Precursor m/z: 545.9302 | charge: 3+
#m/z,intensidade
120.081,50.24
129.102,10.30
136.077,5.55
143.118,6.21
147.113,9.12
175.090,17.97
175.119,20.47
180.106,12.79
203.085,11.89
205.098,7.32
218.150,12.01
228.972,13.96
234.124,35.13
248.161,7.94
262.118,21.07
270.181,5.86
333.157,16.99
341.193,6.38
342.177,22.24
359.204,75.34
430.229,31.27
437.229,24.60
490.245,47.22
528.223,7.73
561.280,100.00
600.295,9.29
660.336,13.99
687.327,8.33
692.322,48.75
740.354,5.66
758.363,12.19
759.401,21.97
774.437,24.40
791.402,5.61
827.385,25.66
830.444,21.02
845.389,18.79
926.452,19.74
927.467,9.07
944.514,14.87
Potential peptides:
1) LWHYSASVMAMPSR, 0.99
Modifications: none
Formula: C73H110N20O19S2
Calculated monoisotopic mass: 1634.7698 Da
Bond coverage: 10 of 13
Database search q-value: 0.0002
Marked peaks: 136.08 is Y immonium, 175.09 is int. MA-CO, 175.12 is y1, 180.11 is y3 2+, 203.09 is int. MA, 341.19 is y3-H2O, 342.18 is y3-NH3, 359.20 is y3, 437.23 is b3, 490.25 is y4, 561.28 is y5, 600.30 is b4, 687.33 is b5, 692.32 is y6, 740.35 is b6-H2O, 758.36 is b6, 827.39 is b7-H2O, 845.39 is b7, 926.45 is b8-H2O

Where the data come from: Conditions of this sample: organism: Metallosphaera javensis; material: whole cells; treatment: none (host monoculture). The proteins underwent trypsin digestion. Instrument and fragmentation method: Orbitrap Exploris 480, HCD.